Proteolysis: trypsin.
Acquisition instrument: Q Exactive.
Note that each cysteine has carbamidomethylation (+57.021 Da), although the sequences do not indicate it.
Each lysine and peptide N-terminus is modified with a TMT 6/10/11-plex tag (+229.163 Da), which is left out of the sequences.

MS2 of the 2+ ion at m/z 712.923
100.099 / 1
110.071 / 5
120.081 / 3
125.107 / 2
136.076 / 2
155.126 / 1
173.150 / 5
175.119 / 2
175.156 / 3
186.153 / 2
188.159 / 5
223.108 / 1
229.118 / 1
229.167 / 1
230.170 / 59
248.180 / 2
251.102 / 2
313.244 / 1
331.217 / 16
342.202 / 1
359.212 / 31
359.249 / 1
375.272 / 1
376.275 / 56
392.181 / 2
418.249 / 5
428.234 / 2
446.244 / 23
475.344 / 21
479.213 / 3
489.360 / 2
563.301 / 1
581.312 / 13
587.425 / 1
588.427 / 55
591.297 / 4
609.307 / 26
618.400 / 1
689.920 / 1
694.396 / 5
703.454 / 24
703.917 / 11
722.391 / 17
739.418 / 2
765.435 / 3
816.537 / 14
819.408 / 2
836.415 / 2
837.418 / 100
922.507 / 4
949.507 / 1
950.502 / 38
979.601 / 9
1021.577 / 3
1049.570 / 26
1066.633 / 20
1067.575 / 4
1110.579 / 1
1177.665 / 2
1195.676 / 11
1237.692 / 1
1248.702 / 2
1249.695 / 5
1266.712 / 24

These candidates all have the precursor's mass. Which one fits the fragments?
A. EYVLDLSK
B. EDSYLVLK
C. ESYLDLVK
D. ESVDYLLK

C, peptide ESYLDLVK.

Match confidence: near certain
Fragment matches:
imm Y	136.076
internal-SY-CO	223.108
internal-LD	229.118
cleaved tag	230.170
internal-SY	251.102
a1	331.217
internal-LDL	342.202
b1	359.212
y1-NH3	359.249
y1	376.275
internal-YLD	392.181
a2	418.249
b2-H2O	428.234
b2	446.244
y2	475.344
internal-SYLD	479.213
a3	581.312
y3	588.427
b3-H2O	591.297
b3	609.307
a4	694.396
y4	703.454
precursor-H2O(2+)	703.917
b4	722.391
y5	816.537
b5-H2O	819.408
b5	837.418
a6	922.507
b6	950.502
y6	979.601
a7	1021.577
b7	1049.570
y7	1066.633